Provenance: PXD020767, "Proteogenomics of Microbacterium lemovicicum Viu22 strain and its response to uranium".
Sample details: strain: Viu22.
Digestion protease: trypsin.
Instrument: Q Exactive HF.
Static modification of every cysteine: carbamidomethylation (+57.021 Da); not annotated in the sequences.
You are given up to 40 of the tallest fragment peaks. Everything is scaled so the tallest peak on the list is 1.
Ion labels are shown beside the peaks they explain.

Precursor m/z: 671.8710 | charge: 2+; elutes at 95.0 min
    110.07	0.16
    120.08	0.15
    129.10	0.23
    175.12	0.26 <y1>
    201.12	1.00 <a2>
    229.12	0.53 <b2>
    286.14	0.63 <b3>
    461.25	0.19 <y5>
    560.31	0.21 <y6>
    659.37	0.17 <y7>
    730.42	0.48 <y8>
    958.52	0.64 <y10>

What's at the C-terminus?
R, arginine.

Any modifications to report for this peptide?
No, none.

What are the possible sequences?
DLGVDLAVVAGTGR - confident, 99%

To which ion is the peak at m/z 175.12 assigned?
The peak at m/z 175.12 comes from y1, that is, the last residue (R), charge 1+.

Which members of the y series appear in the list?
y1, y5, y6, y7, y8 and y10.